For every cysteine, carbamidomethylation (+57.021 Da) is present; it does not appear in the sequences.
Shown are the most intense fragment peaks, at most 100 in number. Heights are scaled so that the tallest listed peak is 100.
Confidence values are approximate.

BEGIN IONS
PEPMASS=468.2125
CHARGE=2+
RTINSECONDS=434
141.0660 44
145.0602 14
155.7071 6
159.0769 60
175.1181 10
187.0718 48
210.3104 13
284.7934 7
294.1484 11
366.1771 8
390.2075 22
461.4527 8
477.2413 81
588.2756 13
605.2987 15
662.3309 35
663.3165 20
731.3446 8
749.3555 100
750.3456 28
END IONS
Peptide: GESGQSTNR, almost certain, 99%
Formula: C34H58N14O17
Theoretical neutral mass: 934.4104 Da
Mass error: +0.0 ppm
Matched intensity: 77%
Cleavages seen: 6 of 8
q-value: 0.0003
Protein: Semenogelin-1 (SEMG1, P04279)
Location: 405-413
Organism: Homo sapiens
Observed mass: 934.410 Da
Order not shown by the fragments: G1-E2, T7-N8
Matched peaks:
* 175.12 = y1
* 390.21 = y3
* 477.24 = y4
* 605.30 = y5
* 662.33 = y6
* 749.36 = y7
* 187.07 = b2
* 588.28 = y5-NH3
* 294.15 = y5-H2O++
* 731.34 = y7-H2O
* 366.18 = y7-H2O++
* 159.08 = a2
* 145.06 = internal SG

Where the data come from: Derived from Homo sapiens. Experimental condition: material: spermatozoa; clinical group: healthy normozoospermic fertile. Enzymatic digestion was performed using trypsin. Acquisition was done on Q Exactive HF.